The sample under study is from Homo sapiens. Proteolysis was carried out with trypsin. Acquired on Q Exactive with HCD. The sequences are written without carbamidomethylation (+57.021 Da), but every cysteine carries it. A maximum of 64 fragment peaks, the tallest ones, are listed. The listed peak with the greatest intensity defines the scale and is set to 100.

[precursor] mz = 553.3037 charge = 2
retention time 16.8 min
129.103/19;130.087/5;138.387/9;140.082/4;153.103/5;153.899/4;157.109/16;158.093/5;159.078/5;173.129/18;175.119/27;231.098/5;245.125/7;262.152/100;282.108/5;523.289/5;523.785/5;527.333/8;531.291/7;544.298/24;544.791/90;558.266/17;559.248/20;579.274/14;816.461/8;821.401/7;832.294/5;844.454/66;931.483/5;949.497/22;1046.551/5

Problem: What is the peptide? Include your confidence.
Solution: RKLESTESR, probability 0.99

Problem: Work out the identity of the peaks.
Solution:
  175.119 y1
  262.152 y2
  579.274 y5
  821.401 y7
  949.497 y8
  527.333 b4
  844.454 b7
  931.483 b8
  157.109 y1-H2O
  158.093 y1-NH3
  245.125 y2-NH3
  816.461 a7
  544.298 parent-H2O^2+
  544.791 parent-NH3^2+
  231.098 int. TE

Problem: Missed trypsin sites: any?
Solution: The peptide has 2, after R1 and K2.

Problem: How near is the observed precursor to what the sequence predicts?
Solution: The m/z should be 553.3016 in theory, so the error is +3.7 ppm.

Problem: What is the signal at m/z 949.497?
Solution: At m/z 949.497 the ion is y8, which denotes the last 8 residues (KLESTESR), charge 1+.